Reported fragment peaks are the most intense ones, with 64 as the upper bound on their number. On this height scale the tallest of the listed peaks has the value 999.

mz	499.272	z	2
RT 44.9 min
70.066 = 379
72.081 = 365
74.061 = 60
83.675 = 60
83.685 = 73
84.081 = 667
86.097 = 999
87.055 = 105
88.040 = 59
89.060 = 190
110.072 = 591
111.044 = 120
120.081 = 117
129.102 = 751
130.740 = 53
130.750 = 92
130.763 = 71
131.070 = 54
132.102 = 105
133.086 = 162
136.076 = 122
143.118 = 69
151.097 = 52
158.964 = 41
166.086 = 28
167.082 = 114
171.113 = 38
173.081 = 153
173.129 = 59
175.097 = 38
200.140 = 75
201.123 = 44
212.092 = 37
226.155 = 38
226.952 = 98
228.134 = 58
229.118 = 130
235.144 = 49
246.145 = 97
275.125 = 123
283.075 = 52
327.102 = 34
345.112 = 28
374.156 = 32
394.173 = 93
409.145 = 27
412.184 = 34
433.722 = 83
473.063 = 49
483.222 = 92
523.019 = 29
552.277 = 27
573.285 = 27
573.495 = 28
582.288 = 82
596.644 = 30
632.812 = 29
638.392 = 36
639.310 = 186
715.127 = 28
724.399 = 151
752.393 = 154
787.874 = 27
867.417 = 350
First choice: HHHAVGLNL, 0.99
Modifications: none | Formula: C44H68N16O11 | Monoisotopic mass: 996.5253 Da | Intensity explained: 42% | Bonds covered: 7 of 8 | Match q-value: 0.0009 | Organism: Homo sapiens | Observed mass: 996.529 Da | Stretches of unproven order: none
Annotated peaks:
ion	m/z
y1	132.10
y2	246.15
b2	275.13
b3	412.18
b4	483.22
b5	582.29
b6	639.31
b7	752.39
b8²⁺	433.72
y2-H2O	228.13
y2-NH3	229.12
b3-H2O	394.17
a7	724.40
V immonium	72.08
L/I immonium	86.10
N immonium	87.06
H immonium	110.07

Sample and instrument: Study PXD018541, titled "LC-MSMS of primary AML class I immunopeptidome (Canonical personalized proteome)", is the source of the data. Organism: Homo sapiens. Experimental condition: material: leukemic blasts; clinical group: acute myeloid leukemia; extract: MHC class I peptides. Data were acquired on peptides that had not been treated with a protease. The data come from Q Exactive HF.